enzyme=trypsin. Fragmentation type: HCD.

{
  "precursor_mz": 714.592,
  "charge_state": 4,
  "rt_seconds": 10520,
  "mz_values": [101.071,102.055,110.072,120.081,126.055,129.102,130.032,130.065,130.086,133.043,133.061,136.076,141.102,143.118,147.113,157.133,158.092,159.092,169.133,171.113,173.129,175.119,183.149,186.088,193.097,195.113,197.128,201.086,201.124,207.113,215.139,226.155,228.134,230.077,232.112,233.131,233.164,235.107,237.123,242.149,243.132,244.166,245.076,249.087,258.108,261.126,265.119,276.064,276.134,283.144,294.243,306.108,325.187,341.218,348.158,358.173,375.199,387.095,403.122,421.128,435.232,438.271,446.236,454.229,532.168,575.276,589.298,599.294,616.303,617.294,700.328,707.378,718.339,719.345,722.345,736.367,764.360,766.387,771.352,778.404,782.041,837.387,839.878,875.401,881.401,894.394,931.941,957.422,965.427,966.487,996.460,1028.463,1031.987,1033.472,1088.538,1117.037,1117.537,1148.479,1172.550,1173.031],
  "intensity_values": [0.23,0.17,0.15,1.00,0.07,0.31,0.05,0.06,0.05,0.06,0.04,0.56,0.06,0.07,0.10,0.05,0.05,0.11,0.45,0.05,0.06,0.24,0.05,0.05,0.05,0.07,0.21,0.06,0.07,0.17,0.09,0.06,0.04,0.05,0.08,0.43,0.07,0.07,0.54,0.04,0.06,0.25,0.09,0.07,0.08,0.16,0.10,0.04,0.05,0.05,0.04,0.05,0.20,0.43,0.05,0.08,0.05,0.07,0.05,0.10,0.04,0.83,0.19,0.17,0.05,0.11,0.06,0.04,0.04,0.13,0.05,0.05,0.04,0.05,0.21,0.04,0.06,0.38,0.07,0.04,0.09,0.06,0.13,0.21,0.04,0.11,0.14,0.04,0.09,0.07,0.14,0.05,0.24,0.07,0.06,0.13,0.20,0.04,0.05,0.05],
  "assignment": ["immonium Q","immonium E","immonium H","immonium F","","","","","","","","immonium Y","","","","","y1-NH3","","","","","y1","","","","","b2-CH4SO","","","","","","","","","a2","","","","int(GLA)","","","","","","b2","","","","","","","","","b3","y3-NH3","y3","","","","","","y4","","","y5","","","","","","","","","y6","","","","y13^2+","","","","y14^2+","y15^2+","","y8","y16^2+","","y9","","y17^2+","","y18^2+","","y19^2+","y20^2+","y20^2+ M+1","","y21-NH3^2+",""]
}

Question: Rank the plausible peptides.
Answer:
* M(ox)LSFQGLAELAHREYQAGDFEAAER (confidence 99%)

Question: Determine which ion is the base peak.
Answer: Ion immonium F is the peak at m/z 120.081: the immonium ion of phenylalanine.

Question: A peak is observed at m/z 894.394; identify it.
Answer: m/z 894.394 is identified as y8, representing the last 8 residues (GDFEAAER), charge 1+.